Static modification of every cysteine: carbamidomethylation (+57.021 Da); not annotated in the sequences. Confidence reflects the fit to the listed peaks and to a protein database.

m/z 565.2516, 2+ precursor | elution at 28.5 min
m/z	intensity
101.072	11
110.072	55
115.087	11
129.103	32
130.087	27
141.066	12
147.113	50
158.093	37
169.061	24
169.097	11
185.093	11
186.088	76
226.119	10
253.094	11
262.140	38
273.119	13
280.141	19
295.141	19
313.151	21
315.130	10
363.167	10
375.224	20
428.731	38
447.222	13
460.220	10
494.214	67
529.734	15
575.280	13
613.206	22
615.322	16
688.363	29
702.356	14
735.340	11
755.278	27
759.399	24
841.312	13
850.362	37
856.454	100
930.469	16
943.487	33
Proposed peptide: AAHDNMDIDK (firm)
PTMs: none; Elemental formula: C45H72N14O18S; Calculated monoisotopic mass: 1128.4870 Da; Intensity explained: 40%; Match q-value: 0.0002; Measured neutral mass: 1128.489 Da
Annotated peaks: 147.113 = y(1), 262.140 = y(2), 375.224 = y(3), 735.340 = y(6), 850.362 = y(7), 494.214 = y(8)++, 529.734 = y(9)++, 280.141 = b(3), 755.278 = b(7), 129.103 = y(1)-H2O, 130.087 = y(1)-NH3, 115.087 = a(2), 110.072 = imm H

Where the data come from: The sample: organism: Gallus gallus; fraction: high-pH fraction 7. The digestion used trypsin. Acquisition: HCD on Q Exactive.